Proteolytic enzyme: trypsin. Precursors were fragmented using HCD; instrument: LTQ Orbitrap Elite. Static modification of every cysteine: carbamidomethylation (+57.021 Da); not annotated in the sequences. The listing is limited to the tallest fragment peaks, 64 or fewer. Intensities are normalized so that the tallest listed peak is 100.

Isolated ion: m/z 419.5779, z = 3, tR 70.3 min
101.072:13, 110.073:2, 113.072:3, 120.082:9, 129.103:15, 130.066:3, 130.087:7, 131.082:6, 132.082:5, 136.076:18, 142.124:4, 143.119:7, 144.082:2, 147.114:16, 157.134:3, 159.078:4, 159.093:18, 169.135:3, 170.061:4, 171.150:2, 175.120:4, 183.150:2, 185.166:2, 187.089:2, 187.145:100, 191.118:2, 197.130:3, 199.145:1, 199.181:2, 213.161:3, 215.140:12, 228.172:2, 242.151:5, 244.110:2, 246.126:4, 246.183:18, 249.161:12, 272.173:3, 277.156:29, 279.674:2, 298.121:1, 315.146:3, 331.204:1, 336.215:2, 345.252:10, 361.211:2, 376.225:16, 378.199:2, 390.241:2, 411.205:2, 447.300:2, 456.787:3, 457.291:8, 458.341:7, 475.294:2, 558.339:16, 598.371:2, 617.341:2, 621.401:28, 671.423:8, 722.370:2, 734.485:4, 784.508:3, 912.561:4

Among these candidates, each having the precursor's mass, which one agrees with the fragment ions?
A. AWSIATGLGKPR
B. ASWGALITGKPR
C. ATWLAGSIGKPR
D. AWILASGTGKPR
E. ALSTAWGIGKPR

Which one? B, ASWGALITGKPR.

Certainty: near certain, 99%
Fragment annotation: y1 175.120 | y2 272.173 | y4 457.291 | y5 558.339 | y5²⁺ 279.674 | y6 671.423 | y6²⁺ 336.215 | y7 784.508 | y9 912.561 | y9²⁺ 456.787 | b2 159.078 | a2 131.082 | immonium W 159.093